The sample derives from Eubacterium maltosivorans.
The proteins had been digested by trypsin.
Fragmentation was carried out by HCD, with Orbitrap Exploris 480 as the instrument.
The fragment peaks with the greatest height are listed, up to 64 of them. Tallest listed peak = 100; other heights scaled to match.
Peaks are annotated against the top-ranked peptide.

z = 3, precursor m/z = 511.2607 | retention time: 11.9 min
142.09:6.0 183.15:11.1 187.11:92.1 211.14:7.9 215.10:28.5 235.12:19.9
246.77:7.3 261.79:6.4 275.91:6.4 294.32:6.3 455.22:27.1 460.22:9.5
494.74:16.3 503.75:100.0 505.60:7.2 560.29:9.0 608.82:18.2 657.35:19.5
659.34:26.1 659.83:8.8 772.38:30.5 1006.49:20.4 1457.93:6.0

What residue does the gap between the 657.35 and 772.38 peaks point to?
Delta = 115.03; match: asparagine (N) with deamidation (residue mass 115.03).

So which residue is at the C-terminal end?
K, that is, lysine.

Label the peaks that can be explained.
y6+ 657.35, y7+ 772.38, y8++ 455.22, y9+ 1006.49, y9++ 503.75, y10++ 560.29, y11++ 608.82, y12++ 659.34, b2+ 215.10, a2+ 187.11, prec-NH3+++ 505.60, internal PI-CO 183.15, internal PI 211.14, internal PH 235.12

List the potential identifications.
{"DVTPIPHN(deam)GCRPPK": 0.99}

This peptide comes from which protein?
Small ribosomal subunit protein uS11 (rpsK, A0A4P9C8B0), residues 113 to 126.

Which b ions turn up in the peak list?
b2.

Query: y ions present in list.
y6, y7, y8, y9, y10, y11 and y12.